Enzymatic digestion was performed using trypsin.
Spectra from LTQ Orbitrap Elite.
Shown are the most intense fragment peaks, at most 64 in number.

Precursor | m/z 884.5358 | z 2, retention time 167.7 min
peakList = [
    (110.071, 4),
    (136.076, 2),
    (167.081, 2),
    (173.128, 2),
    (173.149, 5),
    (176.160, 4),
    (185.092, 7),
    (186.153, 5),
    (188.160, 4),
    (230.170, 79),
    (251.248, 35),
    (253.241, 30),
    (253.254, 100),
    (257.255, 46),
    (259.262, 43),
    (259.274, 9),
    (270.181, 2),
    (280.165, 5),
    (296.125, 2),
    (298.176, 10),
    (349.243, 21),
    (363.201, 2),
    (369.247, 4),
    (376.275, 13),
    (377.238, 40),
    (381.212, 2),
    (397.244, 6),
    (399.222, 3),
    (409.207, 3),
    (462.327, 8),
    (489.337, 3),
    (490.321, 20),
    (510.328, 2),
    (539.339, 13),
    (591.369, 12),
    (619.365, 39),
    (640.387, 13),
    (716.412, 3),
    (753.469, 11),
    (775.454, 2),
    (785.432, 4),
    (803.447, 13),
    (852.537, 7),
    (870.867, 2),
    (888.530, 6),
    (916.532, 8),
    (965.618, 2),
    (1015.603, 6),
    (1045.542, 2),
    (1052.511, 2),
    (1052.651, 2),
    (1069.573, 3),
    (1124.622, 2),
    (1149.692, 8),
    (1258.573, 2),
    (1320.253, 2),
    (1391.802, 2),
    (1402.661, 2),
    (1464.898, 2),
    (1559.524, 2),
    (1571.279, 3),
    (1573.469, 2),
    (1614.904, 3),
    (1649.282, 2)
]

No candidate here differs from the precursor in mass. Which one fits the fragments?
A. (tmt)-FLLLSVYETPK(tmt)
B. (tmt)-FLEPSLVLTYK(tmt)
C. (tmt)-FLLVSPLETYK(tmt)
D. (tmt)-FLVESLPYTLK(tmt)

Best fit: B

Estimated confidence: almost certain
Fragment ions:
136.076 → immonium Y
230.170 → cleaved tag
280.165 → PSL-H2O internal
298.176 → PSL internal
349.243 → a1
376.275 → y1
377.238 → b1
397.244 → PSLV internal
462.327 → a2
490.321 → b2
510.328 → PSLVL internal
539.339 → y2
591.369 → a3
619.365 → b3
640.387 → y3
716.412 → b4
753.469 → y4
775.454 → a5
785.432 → b5-H2O
803.447 → b5
852.537 → y5
916.532 → b6
965.618 → y6
1015.603 → b7
1052.651 → y7